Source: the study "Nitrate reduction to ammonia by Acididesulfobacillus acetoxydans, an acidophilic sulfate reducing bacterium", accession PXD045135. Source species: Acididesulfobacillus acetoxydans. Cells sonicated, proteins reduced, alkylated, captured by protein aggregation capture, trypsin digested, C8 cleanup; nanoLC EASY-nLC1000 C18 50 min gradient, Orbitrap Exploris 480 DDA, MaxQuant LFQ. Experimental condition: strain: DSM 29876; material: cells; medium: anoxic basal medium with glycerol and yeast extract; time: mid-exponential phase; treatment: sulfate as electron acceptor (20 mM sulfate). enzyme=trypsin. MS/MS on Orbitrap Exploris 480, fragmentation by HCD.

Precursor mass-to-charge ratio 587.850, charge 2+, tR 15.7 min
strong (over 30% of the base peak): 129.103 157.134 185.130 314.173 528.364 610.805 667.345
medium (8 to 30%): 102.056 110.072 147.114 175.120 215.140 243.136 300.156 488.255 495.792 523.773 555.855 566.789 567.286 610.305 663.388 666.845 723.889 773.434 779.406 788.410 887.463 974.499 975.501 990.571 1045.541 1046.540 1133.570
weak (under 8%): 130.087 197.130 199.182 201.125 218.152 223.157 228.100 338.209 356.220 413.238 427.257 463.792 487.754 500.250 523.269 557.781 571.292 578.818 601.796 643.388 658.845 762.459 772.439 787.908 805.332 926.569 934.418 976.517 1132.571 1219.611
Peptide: AIDLVKM[Oxidation]AVAK (prob. 99%)
Modified residues: oxidation on M7 | Molecular formula: C52H95N13O15S | Calculated mass: 1173.6791 Da | Share of listed intensity explained: 33% | Cleavages seen: 6 of 10 | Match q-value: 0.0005 | Protein's organism: Acididesulfobacillus acetoxydans | Precursor neutral mass: 1173.685 Da
Peak annotations: 129.103 = y1-18; 130.087 = y1-17; 147.114 = y1; 157.134 = a2; 185.130 = b2; 201.125 = y2-17; 218.152 = y2; 300.156 = b3; 413.238 = b4; 463.792 = y9-64(2+); 495.792 = y9(2+); 555.855 = precursor-64(2+); 663.388 = y6; 762.459 = y7; 926.569 = y9-64; 990.571 = y9
Probable co-eluting peptide: AIEILSSASDEDPKKR [z=3] - 175.120 = y1; 314.173 = b3; 427.257 = b4; 528.364 = y4; 643.388 = y5; 772.439 = y6; 887.463 = y7; 974.499 = y8; 1132.571 = y10